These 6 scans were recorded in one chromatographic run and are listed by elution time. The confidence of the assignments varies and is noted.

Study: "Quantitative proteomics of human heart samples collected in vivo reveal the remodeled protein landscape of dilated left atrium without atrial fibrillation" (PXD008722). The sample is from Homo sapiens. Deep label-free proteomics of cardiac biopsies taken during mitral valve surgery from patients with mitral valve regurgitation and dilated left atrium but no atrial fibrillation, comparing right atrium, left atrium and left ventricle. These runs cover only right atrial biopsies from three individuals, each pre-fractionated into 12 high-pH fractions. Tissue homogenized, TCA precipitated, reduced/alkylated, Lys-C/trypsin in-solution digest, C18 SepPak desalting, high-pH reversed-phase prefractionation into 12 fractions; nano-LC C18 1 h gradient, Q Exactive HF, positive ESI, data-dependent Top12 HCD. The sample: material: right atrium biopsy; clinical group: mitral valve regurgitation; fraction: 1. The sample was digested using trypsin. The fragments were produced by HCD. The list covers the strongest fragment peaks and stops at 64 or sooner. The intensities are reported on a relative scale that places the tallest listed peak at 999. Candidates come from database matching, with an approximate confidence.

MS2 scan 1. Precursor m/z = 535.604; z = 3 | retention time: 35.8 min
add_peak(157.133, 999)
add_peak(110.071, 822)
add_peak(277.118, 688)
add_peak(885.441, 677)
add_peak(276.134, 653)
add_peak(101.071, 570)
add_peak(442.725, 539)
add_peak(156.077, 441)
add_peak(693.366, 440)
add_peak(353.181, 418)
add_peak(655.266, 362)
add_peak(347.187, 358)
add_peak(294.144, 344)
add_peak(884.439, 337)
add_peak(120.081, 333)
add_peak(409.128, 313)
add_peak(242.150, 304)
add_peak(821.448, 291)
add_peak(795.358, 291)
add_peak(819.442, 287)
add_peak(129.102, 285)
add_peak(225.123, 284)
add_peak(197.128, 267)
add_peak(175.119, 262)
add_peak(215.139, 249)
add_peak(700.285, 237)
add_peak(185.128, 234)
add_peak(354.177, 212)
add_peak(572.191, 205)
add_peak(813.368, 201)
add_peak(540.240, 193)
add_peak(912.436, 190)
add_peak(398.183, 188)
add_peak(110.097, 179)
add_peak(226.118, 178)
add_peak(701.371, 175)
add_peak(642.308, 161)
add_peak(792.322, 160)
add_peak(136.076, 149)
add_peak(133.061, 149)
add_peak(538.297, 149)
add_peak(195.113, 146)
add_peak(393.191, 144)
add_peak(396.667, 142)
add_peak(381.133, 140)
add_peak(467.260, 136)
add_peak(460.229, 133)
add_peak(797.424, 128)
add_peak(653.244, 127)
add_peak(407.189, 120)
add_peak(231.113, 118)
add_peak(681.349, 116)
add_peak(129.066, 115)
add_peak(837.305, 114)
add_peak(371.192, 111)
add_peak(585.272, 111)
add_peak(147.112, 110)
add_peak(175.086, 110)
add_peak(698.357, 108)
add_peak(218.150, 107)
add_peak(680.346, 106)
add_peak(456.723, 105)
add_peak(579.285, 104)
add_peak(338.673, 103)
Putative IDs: {"C[Pyro-carbamidomethyl]GAHYKLVPQQLAH": "unlikely, 35%"}
Peak assignments: [(156.077, "y1"), (693.366, "y6"), (347.187, "y6++"), (409.128, "b4"), (572.191, "b5"), (700.285, "b6"), (813.368, "b7"), (407.189, "b7++"), (912.436, "b8"), (456.723, "b8++"), (226.118, "y4-NH3++"), (579.285, "y5-NH3"), (338.673, "y6-NH3++"), (795.358, "b7-H2O"), (398.183, "b7-H2O++"), (381.133, "a4"), (884.439, "a8"), (354.177, "int. PQQ"), (467.260, "int. PQQL"), (538.297, "int. PQQLA"), (101.071, "immonium Q"), (110.071, "immonium H"), (136.076, "immonium Y")]

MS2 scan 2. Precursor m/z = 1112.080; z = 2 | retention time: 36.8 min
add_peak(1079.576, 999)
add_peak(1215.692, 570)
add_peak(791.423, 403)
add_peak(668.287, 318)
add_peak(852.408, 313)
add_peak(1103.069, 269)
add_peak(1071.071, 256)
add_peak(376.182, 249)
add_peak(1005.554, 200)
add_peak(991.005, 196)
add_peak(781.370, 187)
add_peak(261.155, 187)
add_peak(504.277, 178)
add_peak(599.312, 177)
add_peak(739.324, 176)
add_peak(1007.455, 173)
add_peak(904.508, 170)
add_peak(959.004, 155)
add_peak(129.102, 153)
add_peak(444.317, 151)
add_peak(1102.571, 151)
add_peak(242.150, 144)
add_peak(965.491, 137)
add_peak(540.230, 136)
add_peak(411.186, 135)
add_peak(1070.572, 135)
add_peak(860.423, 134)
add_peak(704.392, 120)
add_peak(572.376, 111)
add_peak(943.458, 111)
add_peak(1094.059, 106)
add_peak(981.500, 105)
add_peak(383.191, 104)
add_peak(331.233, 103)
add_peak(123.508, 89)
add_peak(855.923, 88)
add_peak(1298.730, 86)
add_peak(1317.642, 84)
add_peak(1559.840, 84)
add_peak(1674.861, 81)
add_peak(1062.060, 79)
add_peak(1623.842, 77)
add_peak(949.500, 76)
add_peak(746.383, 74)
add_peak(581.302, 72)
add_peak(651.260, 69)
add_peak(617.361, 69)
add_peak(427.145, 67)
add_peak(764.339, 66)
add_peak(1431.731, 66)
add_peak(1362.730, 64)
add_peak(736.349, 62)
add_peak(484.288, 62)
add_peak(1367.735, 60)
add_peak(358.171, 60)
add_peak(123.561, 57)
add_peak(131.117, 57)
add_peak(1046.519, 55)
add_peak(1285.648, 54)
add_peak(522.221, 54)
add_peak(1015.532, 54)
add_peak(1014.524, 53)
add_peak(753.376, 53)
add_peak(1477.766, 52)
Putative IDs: {"LQGGKDFNM[Oxidation]PLTISSLKDGGK picked at isotope +1": "confident, 99%"}
PTMs: oxidation on M9 | Backbone bonds with an ion: 14 of 20 | Stretches of unproven order: L1-Q2, G3-K5, P10-L11, G19-K21
Peak assignments: [(261.155, "y3"), (376.182, "y4"), (504.277, "y5"), (617.361, "y6"), (704.392, "y7"), (791.423, "y8"), (904.508, "y9"), (1005.554, "y10"), (1215.692, "y12"), (1362.730, "y13"), (1623.842, "y15"), (991.005, "y19++"), (242.150, "b2"), (484.288, "b5"), (599.312, "b6"), (746.383, "b7"), (860.423, "b8"), (1007.455, "b9"), (1431.731, "b13"), (981.500, "b18++"), (129.102, "y1-H2O"), (358.171, "y4-H2O"), (1298.730, "y13-CH4SO"), (1559.840, "y15-CH4SO"), (1674.861, "y16-CH4SO"), (959.004, "y19-CH4SO++"), (1046.519, "y20-NH3++"), (581.302, "b6-H2O"), (943.458, "b9-CH4SO"), (1367.735, "b13-CH4SO"), (1079.576, "precursor-CH4SO++"), (1102.571, "precursor-H2O++"), (1103.069, "precursor-NH3++")]

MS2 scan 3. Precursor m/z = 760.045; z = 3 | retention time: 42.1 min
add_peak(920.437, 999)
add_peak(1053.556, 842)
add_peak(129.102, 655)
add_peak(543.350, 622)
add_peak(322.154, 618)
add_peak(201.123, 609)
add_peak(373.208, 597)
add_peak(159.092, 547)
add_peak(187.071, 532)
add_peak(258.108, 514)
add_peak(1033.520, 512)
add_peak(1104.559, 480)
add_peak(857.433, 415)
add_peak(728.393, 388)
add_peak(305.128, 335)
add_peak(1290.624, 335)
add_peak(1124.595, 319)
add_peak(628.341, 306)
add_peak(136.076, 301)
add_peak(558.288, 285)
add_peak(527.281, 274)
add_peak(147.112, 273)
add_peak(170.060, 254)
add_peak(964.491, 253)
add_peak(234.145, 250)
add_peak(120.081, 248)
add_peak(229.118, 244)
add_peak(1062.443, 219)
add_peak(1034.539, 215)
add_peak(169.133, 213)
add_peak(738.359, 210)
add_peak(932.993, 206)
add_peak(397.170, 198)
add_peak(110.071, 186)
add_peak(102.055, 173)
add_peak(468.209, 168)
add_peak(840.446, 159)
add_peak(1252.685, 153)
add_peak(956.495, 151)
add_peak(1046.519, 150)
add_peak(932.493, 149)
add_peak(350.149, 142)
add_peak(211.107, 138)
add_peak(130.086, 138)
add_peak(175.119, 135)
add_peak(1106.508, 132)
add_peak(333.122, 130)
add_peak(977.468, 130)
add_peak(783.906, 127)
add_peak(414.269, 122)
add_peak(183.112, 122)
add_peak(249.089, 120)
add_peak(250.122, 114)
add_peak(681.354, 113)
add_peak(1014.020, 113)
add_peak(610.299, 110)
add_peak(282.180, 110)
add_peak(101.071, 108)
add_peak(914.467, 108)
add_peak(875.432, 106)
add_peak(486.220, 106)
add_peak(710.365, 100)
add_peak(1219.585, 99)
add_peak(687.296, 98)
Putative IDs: {"WYTM[Oxidation]LANEKAPVEGIGQPEK picked at isotope +1": "confident, 99%"}
PTMs: oxidation on M4 | Backbone bonds with an ion: 12 of 19 | Stretches of unproven order: W1-Y2, T3-M4, A6-E8, G14-I15, G16-Q17, P18-E19
Peak assignments: [(147.112, "y1"), (373.208, "y3"), (558.288, "y5"), (728.393, "y7"), (857.433, "y8"), (956.495, "y9"), (1053.556, "y10"), (527.281, "y10++"), (1124.595, "y11"), (1252.685, "y12"), (783.906, "y15++"), (840.446, "y16++"), (964.491, "y18++"), (350.149, "b2"), (129.102, "y1-H2O"), (130.086, "y1-NH3"), (932.493, "y18-CH4SO++"), (322.154, "a2"), (101.071, "immonium Q"), (102.055, "immonium E"), (136.076, "immonium Y"), (159.092, "immonium W"), (932.993, "y18-CH4SO++ isotope")]

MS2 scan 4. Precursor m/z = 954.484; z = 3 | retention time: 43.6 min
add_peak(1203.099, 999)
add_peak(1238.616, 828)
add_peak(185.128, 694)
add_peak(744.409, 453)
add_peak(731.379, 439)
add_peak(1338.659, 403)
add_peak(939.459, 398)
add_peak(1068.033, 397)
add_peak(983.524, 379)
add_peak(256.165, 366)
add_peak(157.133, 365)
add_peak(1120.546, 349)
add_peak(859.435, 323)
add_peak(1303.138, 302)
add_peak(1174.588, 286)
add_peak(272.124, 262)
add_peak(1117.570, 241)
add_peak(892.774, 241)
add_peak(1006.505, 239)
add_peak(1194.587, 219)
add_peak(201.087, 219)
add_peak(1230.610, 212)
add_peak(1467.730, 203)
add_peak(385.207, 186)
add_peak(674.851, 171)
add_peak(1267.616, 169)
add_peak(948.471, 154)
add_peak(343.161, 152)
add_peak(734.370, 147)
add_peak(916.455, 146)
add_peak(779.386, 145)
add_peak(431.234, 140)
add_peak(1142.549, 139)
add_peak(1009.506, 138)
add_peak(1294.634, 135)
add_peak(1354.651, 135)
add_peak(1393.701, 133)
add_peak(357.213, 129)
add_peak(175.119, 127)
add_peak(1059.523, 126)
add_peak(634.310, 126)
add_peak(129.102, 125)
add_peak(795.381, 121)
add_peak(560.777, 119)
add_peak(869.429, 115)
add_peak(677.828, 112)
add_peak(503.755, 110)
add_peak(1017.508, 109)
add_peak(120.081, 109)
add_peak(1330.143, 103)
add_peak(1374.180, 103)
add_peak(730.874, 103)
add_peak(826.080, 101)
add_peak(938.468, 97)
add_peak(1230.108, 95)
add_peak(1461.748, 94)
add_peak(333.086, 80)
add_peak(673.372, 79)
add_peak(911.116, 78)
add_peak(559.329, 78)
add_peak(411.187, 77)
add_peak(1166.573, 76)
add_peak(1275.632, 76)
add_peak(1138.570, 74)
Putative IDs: {"LAAEAGNVTRPPTDLSFNFDANKQQR picked at isotope +1": "confident, 99%"}
PTMs: none | Backbone bonds with an ion: 21 of 25 | Stretches of unproven order: P11-D14
Peak assignments: [(175.119, "y1"), (431.234, "y3"), (559.329, "y4"), (673.372, "y5"), (744.409, "y6"), (859.435, "y7"), (1006.505, "y8"), (503.755, "y8++"), (1120.546, "y9"), (560.777, "y9++"), (1267.616, "y10"), (634.310, "y10++"), (1354.651, "y11"), (677.828, "y11++"), (1467.730, "y12"), (734.370, "y12++"), (939.459, "y16++"), (1017.508, "y17++"), (1068.033, "y18++"), (1117.570, "y19++"), (1174.588, "y20++"), (1203.099, "y21++"), (1238.616, "y22++"), (1303.138, "y23++"), (1338.659, "y24++"), (892.774, "y24+++"), (1374.180, "y25++"), (916.455, "y25+++"), (185.128, "b2"), (256.165, "b3"), (385.207, "b4"), (983.524, "b10"), (1393.701, "b14"), (1059.523, "y18-NH3++"), (1194.587, "y21-NH3++"), (1230.108, "y22-NH3++"), (1294.634, "y23-NH3++"), (1330.143, "y24-NH3++"), (1142.549, "b22-H2O++"), (157.133, "a2"), (357.213, "a4"), (948.471, "precursor-NH3+++"), (201.087, "int. AE"), (272.124, "int. AAE"), (343.161, "int. AAEA"), (411.187, "int. PPTD"), (120.081, "immonium F"), (1230.610, "y22-NH3++ isotope")]

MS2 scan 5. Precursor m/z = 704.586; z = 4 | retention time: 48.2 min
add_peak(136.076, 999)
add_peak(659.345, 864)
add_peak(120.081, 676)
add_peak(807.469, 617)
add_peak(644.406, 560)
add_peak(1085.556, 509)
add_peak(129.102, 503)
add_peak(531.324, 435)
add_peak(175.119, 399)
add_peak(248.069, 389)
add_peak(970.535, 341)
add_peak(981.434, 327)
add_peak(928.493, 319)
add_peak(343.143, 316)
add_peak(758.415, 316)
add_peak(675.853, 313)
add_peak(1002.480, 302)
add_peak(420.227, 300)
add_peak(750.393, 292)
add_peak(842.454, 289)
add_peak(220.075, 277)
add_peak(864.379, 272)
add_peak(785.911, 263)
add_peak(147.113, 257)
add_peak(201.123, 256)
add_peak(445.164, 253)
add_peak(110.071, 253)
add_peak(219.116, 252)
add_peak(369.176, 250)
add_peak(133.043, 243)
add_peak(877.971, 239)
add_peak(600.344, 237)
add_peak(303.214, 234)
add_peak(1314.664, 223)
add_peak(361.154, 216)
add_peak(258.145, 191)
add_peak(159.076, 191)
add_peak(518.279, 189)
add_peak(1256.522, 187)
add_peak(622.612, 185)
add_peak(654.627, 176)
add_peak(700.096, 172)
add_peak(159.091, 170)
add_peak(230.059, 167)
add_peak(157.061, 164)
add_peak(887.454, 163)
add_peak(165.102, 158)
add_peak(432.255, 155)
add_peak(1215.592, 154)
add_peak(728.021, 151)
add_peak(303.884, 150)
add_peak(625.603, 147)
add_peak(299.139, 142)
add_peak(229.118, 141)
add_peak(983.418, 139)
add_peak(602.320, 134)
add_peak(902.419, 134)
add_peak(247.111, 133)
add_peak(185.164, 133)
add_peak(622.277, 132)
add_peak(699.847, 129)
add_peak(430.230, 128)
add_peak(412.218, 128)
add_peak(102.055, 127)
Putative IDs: {"C[Carbamidomethyl]SLSWGRPQEDGGADIDYYIVEKR picked at isotope +1": "probable, 90%"}
PTMs: carbamidomethylation on C1 | Backbone bonds with an ion: 10 of 23 | Stretches of unproven order: C1-S2, S4-I16
Peak assignments: [(175.119, "y1"), (303.214, "y2"), (432.255, "y3"), (531.324, "y4"), (644.406, "y5"), (807.469, "y6"), (970.535, "y7"), (1085.556, "y8"), (248.069, "b2"), (361.154, "b3"), (230.059, "b2-H2O"), (343.143, "b3-H2O"), (133.043, "a1"), (220.075, "a2"), (102.055, "immonium E"), (136.076, "immonium Y"), (159.091, "immonium W")]

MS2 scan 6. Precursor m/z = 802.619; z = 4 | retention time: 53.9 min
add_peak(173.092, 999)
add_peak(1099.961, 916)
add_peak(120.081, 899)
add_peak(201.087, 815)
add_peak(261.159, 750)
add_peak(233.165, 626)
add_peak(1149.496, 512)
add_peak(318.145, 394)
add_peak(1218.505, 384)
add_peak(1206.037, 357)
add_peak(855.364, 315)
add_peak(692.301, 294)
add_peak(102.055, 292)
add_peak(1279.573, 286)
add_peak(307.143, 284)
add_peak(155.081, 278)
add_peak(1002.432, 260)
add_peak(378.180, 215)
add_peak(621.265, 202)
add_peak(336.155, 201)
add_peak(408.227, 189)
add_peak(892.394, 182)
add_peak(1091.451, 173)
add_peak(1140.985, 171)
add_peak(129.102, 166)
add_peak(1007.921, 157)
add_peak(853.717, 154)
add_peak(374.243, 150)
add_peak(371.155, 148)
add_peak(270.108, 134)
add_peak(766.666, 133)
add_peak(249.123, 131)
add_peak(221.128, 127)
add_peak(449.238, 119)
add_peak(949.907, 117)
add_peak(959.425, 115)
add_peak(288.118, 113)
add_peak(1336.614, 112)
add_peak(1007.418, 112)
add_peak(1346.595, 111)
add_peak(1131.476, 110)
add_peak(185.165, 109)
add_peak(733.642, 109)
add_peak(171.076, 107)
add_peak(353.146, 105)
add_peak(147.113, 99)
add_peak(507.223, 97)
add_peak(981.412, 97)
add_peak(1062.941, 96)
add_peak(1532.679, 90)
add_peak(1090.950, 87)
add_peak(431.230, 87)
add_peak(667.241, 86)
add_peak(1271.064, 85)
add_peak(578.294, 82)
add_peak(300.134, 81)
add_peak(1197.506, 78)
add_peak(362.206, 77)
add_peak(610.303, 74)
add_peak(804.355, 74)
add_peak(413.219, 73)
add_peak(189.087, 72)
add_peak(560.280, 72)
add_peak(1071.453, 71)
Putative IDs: {"AESTFLFLVGQDDHNWKSEFYANEAC[Carbamidomethyl]K picked at isotope +1": "confident, 99%"}
PTMs: carbamidomethylation on C26 | Backbone bonds with an ion: 22 of 26 | Stretches of unproven order: A1-E2, T4-L6, H14-N15
Peak assignments: [(147.113, "y1"), (307.143, "y2"), (378.180, "y3"), (507.223, "y4"), (621.265, "y5"), (692.301, "y6"), (855.364, "y7"), (1002.432, "y8"), (1131.476, "y9"), (1218.505, "y10"), (1346.595, "y11"), (1532.679, "y12"), (892.394, "y14++"), (949.907, "y15++"), (1007.418, "y16++"), (1071.453, "y17++"), (1099.961, "y18++"), (733.642, "y18+++"), (1149.496, "y19++"), (766.666, "y19+++"), (1206.037, "y20++"), (804.355, "y20+++"), (1279.573, "y21++"), (201.087, "b2"), (288.118, "b3"), (129.102, "y1-H2O"), (1062.941, "y17-NH3++"), (1090.950, "y18-H2O++"), (1091.451, "y18-NH3++"), (1140.985, "y19-NH3++"), (1271.064, "y21-NH3++"), (270.108, "b3-H2O"), (371.155, "b4-H2O"), (173.092, "a2"), (171.076, "int. ST-H2O"), (189.087, "int. ST"), (221.128, "int. TF-CO"), (233.165, "int. FL-CO"), (249.123, "int. TF"), (261.159, "int. FL"), (318.145, "int. STF-H2O"), (336.155, "int. STF"), (362.206, "int. TFL"), (374.243, "int. LFL"), (408.227, "int. FLF"), (449.238, "int. STFL"), (102.055, "immonium E"), (120.081, "immonium F"), (1007.921, "y16++ isotope")]